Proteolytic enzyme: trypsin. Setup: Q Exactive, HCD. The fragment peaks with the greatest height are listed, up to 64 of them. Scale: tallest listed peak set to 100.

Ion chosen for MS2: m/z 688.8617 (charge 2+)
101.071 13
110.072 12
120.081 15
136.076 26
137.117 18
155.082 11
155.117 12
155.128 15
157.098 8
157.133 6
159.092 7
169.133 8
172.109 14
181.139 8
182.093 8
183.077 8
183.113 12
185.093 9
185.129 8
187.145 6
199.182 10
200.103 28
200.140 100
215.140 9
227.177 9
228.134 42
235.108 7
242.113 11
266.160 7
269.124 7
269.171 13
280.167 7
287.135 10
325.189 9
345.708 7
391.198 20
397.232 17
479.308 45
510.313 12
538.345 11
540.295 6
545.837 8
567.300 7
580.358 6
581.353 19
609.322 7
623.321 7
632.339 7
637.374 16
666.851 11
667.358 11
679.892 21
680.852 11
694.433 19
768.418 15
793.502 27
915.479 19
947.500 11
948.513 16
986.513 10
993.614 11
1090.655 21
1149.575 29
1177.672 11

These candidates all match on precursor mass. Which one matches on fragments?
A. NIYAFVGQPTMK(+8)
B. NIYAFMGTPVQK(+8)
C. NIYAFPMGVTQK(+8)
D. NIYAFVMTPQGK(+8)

B, sequence NIYAFMGTPVQK(+8). Looking at matched b and y ions, we get 7 for A, 10 for B, 7 for C and 7 for D.

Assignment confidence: very strong
What each peak is: {"imm Q": 101.071, "imm F": 120.081, "imm Y": 136.076, "y1-18": 137.117, "y1": 155.128, "a2": 200.140, "b2": 228.134, "y2-17": 266.160, "internal PVQ": 325.189, "b3": 391.198, "y4": 479.308, "y5": 580.358, "y11-17^2": 623.321, "y6": 637.374, "y7": 768.418, "y8": 915.479, "y9": 986.513, "y10": 1149.575}